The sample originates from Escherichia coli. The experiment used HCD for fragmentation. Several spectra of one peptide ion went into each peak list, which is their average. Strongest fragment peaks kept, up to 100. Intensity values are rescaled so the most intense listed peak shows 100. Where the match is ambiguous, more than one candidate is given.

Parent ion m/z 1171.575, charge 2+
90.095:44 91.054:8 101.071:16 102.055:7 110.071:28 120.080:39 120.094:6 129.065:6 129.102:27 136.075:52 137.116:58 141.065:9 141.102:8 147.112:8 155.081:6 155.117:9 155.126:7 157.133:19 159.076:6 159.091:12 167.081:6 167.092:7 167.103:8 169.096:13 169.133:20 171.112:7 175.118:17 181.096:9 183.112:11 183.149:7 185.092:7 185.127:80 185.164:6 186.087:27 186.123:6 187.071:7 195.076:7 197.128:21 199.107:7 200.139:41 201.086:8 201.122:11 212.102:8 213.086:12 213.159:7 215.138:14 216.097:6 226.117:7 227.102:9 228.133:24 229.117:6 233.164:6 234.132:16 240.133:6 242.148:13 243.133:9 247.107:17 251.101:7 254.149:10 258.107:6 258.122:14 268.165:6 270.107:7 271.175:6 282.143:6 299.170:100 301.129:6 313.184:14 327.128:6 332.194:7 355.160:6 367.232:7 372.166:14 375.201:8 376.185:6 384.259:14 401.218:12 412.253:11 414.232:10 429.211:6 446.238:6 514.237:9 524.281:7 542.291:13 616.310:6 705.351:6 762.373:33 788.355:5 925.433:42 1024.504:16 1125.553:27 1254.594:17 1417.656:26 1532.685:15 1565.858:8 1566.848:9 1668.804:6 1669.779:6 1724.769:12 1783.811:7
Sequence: IANLFDK[Label:13C(6)15N(2)]DYETVYGYQTAGR[Label:13C(6)15N(4)], confident, 99%
Mods: a heavy SILAC label on K7 and a heavy SILAC label on R20; Cleavages seen: 16 of 19; From protein: Vitamin B12 transporter BtuB (btuB, P06129); Protein positions: 585-604; Taxon: Escherichia coli
Marked peaks:
242.148,y_2
313.184,y_3
414.232,y_4
542.291,y_5
705.351,y_6
762.373,y_7
925.433,y_8
1024.504,y_9
1125.553,y_10
1254.594,y_11
1532.685,y_13
1668.804,y_14
1783.811,y_15
185.127,b_2
299.170,b_3
412.253,b_4
524.281,y_5-H2O
282.143,b_3-NH3
157.133,a_2
271.175,a_3
384.259,a_4
375.201,internal-NLF
376.185,internal-LFD
446.238,internal-ANLF
514.237,internal-FDK[Label:13C(6)15N(2)]D
101.071,immonium Q
102.055,immonium E
120.080,immonium F
136.075,immonium Y